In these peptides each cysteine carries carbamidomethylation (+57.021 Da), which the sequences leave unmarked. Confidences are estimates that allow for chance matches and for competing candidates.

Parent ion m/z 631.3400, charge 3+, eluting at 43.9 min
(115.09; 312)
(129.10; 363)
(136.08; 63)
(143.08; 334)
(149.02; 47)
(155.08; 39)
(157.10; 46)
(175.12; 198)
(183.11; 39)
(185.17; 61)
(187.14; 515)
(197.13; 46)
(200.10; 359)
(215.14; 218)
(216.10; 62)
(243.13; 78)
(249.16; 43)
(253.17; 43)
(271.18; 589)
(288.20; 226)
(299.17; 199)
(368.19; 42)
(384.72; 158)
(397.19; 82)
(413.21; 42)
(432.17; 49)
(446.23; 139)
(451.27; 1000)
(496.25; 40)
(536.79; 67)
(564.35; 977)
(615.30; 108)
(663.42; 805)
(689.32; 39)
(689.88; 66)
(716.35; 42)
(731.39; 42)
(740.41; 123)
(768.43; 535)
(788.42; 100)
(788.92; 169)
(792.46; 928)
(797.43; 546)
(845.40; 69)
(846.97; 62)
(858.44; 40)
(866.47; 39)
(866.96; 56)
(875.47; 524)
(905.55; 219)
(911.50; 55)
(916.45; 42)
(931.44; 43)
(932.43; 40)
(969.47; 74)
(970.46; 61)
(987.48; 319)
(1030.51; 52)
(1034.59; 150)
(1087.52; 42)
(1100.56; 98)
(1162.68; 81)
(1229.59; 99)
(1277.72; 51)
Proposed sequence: AAGVNTTDKEIEVLYIR
Confidence in the match: near certain
Next best: none
Mods: none; Molecular formula: C83H138N22O28; Monoisotopic mass: 1891.0051 Da; Precursor mass error: -3.7 ppm; Order not fixed by the main ion series: none
Peak labels: 451.27 [y3], 564.35 [y4], 792.46 [y6], 663.42 [y5], 271.18 [y2-NH3], 797.43 [y13 2+], 875.47 [y15 2+], 129.10 [internal GV-CO], 200.10 [b3], 143.08 [b2], 987.48 [b10], 115.09 [a2], 288.20 [y2], 905.55 [y7], 215.14 [internal EI-CO], 299.17 [b4], 175.12 [y1], 788.92 [y13-NH3 2+], 1034.59 [y8], 446.23 [internal TTDK], 740.41 [y12 2+], 788.42 [y13-H2O 2+], 1229.59 [b12], 1100.56 [b11], 1162.68 [y9], 243.13 [internal EI], 969.47 [b10-H2O], 689.88 [y11 2+], 136.08 [imm. Y], 846.97 [y14 2+], 216.10 [internal NT], 970.46 [b10-NH3], 866.96 [y15-NH3 2+], 1277.72 [y10], 432.17 [internal NTTD], 157.10 [internal GV], 413.21 [b5], 496.25 [b6-H2O], 858.44 [b9], 866.47 [y15-H2O 2+]

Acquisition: Source species: Homo sapiens. The protein sample was treated with trypsin for digestion. The technique used to fragment the peptides was HCD.